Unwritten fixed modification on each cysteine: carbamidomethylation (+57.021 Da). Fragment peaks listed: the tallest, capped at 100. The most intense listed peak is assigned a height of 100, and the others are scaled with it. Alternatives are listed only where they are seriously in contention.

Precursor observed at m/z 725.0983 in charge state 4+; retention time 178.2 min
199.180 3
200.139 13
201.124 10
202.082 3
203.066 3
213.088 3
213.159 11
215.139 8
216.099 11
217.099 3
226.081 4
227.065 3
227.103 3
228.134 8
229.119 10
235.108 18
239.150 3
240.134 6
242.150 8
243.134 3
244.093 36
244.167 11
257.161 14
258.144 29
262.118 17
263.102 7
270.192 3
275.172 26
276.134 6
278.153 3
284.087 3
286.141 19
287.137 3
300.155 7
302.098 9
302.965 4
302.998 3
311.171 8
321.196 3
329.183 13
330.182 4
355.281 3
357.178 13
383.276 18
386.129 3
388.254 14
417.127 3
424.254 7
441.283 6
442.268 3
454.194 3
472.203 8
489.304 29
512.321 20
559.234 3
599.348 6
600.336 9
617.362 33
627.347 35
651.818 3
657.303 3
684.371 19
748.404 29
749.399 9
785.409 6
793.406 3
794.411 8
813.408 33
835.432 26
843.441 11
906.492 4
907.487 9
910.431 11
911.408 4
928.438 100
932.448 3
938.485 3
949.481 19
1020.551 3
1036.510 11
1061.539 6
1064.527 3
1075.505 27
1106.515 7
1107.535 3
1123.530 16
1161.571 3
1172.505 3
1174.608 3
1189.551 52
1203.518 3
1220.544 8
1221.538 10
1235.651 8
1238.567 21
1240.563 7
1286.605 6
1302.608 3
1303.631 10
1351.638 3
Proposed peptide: RLLEDGEDFNLGDALDSSNSMQTIQK with an M+1 precursor
How sure: 0.90
Formula: C120H194N34O47S | Theoretical neutral mass: 2895.3556 Da | Intensity explained: 77% | Species: Homo sapiens | Precursor neutral mass: 2896.364 Da (M+1 peak) | Residues the ladder does not order: R1-L2, G12-A14, Q25-K26
Peak labels: NL-28 internal (200.139) | LD-28 internal (201.124) | SN internal (202.082) | DS internal (203.066) | TI internal (215.139) | NL internal (228.134) | LD internal (229.119) | DF-28 internal (235.108) | IQ internal (242.150) | LE internal (243.134) | GDA internal (244.093) | y2-18 (257.161) | y2-17 (258.144) | FN internal (262.118) | DF internal (263.102) | b2 (270.192) | y2 (275.172) | EDG-18 internal (284.087) | LGD internal (286.141) | DAL internal (300.155) | EDG internal (302.098) | a3 (355.281) | LGDA internal (357.178) | b3 (383.276) | y3 (388.254) | DGED internal (417.127) | y4 (489.304) | b4 (512.321) | y5-18 (599.348) | y5-17 (600.336) | y5 (617.362) | b5 (627.347) | b11^2+ (651.818) | b6 (684.371) | y6 (748.404) | b7 (813.408) | y7 (835.432) | b8-18 (910.431) | b8-17 (911.408) | b8 (928.438) | y8-17 (932.448) | y8 (949.481) | y9 (1036.510) | b9 (1075.505) | y10-17 (1106.515) | y10 (1123.530) | b10-17 (1172.505) | b10 (1189.551) | y11-18 (1220.544) | y11-17 (1221.538) | y11 (1238.567) | y12 (1351.638)

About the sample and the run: Sample species: Homo sapiens. The sample: material: cell line; strain: OVCAR3. Digestion enzyme: trypsin. Dissociation method: HCD.